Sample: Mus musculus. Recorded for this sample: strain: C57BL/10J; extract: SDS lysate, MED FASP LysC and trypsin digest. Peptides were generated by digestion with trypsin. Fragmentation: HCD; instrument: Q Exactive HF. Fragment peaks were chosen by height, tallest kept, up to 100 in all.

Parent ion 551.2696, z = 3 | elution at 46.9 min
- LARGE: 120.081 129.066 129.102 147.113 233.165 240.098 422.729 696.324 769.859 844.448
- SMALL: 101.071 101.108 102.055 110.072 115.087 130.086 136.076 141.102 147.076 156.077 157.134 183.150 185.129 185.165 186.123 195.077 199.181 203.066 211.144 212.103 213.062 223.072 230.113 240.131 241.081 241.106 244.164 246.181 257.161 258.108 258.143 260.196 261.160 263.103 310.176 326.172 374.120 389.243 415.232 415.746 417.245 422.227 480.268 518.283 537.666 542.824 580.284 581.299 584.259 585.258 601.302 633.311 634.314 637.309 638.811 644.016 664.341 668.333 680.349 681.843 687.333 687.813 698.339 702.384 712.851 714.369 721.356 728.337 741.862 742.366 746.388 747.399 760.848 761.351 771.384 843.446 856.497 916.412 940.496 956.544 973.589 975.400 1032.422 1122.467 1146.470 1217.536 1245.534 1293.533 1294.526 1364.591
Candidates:
1. LFDDSDERGTVGNVK: 99%
Modified residues: none
Calculated monoisotopic mass: 1650.7849 Da
Mass error: +1.2 ppm
Intensity explained: 43%
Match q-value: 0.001
Organism: Mus musculus
Neutral mass: 1650.787 Da
Assignments: y13^2 at 696.32 | immonium F at 120.08 | a2 at 233.17 | y1-H2O at 129.10 | y1 at 147.11 | y14^2 at 769.86 | y1-NH3 at 130.09 | y9^2 at 480.27 | y12^2 at 638.81 | y11^2 at 581.30 | immonium E at 102.06 | b2 at 261.16 | y2 at 246.18 | y4 at 417.25 | y14-NH3^2 at 761.35 | y13-NH3^2 at 687.81 | b11-H2O at 1217.54 | y8^2 at 415.75 | y14-H2O^2 at 760.85 | internal GTV at 258.14 | immonium K at 101.11